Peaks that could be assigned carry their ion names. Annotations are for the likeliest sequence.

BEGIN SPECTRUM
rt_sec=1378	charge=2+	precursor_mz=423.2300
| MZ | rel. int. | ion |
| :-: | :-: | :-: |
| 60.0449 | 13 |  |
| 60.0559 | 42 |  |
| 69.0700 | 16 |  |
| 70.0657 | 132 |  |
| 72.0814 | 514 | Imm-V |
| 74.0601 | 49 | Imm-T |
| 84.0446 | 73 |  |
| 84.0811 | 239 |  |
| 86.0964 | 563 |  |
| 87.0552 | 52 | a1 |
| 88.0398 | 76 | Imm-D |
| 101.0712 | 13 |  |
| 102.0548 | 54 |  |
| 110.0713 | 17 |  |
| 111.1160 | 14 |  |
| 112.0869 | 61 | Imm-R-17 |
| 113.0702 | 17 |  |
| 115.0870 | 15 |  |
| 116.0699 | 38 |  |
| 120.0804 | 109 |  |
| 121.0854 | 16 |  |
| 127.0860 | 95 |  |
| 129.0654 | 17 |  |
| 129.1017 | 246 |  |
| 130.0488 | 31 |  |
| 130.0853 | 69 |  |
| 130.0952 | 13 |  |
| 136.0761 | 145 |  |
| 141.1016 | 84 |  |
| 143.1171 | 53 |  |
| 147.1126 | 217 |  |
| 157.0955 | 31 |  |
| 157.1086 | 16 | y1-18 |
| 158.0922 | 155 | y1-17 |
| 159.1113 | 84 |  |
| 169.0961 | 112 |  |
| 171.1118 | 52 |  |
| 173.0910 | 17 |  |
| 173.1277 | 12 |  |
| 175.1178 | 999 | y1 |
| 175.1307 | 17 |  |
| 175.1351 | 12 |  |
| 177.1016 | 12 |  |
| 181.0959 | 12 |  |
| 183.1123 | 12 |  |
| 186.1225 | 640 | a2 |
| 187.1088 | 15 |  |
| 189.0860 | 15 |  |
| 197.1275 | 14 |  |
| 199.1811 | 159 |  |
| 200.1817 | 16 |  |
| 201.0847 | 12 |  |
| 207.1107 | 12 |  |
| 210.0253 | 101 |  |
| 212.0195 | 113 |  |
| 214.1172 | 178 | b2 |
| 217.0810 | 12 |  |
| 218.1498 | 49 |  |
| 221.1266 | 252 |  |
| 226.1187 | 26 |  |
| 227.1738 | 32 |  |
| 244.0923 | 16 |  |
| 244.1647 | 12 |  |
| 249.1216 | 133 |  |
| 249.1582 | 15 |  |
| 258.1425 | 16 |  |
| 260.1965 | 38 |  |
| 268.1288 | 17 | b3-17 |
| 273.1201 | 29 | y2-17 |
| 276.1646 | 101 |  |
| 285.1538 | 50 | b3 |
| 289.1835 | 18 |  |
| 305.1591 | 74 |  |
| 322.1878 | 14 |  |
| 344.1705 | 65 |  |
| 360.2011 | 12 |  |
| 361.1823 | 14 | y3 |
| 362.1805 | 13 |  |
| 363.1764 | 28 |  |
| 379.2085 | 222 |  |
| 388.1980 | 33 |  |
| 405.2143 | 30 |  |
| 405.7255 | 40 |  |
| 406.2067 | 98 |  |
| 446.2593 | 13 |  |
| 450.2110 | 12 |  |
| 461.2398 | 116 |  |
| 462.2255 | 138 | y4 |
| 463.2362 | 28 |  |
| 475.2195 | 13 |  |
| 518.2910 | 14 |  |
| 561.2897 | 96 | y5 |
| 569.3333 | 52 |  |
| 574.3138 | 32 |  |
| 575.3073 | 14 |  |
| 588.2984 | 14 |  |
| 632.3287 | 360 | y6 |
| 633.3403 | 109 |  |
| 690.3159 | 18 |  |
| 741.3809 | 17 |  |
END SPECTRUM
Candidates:
1. NVAVTADR (90%)
Molecular formula: C34H60N12O13
Precursor error: +6.1 ppm
Cleavages seen: 5 of 7
Observed mass: 844.445 Da

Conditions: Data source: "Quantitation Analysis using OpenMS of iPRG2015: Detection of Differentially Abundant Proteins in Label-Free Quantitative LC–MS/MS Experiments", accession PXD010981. Source species: Saccharomyces cerevisiae. Recorded for this sample: strain: S288c (ATCC 204508); material: tryptic digest of whole cells with spiked-in protein digests; spike-in mixture: sample 1. Enzymatic digestion was performed using trypsin. Tandem mass spectra were obtained on Q Exactive by means of HCD fragmentation.